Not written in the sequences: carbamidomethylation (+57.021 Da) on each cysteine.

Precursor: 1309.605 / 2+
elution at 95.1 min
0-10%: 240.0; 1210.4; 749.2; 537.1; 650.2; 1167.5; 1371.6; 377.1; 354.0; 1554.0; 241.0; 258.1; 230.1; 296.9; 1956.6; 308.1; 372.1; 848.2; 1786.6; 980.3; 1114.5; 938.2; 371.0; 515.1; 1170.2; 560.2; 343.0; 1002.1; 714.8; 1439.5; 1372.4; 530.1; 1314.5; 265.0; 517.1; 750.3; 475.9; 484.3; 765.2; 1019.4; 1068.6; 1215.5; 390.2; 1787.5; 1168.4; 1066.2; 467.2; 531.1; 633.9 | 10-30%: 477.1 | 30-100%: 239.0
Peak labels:
y3	377.1
y4	537.1
y5	650.2
y6	749.2
y10	1167.5
y12	1371.6
b4-NH3	467.2
y6 isotope	750.3
y10 isotope	1168.4
y12 isotope	1372.4
Candidates, best first:
#1 QEIIDSM[Oxidation]GENNGFTSMVVLCTTR [confident]
Modified residues: oxidation on M7 | Elemental formula: C107H176N30O40S3 | Calculated mass: 2617.1822 Da | Cleavages seen: 6 of 22 | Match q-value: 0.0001 | Observed mass: 2617.195 Da | Order not fixed by the main ion series: Q1-N11, G12-F13, T14-V17, T21-R23

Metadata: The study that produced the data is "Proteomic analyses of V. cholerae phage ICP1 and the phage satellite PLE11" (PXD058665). The study covers Vibrio cholerae O1 biovar El Tor str. N16961 and Vibrio phage ICP1_2006_E. The sample: strain: ICP1_2006_Dha_E deltaCRISPR deltacas2-3; material: purified ICP1 virions; genotype: PLE-negative host; treatment: infection with ICP1_2006_Dha_E deltaCRISPR deltacas2-3 at MOI 2.5. Enzyme used for proteolysis: trypsin. The instrument in this experiment was Orbitrap Fusion Lumos; ions were fragmented by HCD. Fragment masses are of low resolution, good to about 0.5 m/z.